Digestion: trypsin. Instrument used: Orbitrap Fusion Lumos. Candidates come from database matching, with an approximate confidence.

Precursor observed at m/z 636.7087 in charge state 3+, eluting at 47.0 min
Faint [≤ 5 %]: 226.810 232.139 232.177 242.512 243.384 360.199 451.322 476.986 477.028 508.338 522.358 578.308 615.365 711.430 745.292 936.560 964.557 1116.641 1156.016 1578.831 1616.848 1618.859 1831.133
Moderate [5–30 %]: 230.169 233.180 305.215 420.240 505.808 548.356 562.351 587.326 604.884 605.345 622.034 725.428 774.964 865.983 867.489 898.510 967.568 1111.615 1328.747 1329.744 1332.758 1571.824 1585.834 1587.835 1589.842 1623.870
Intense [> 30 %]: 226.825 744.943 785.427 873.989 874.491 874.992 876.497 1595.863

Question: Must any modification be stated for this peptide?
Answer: Yes. The peptide carries the following: a TMTpro tag on the N-terminus and a TMTpro tag on K4.

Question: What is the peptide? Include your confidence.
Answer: [TMTpro]-DGTK[TMTpro]LPTGAVQGR
Assignment confidence: 0.99

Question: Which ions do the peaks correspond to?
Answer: 232.139: y2, 305.215: whole tag, 360.199: y3, 420.240: b1, 505.808: b4²⁺, 562.351: b5²⁺, 578.308: b3, 587.326: y6, 725.428: b9²⁺, 744.943: y12²⁺, 774.964: b10²⁺, 785.427: y8, 898.510: y9

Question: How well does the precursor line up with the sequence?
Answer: Calculated m/z 636.7101 implies an error of -2.2 ppm.

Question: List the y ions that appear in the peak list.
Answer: y2, y3, y6, y8, y9 and y12.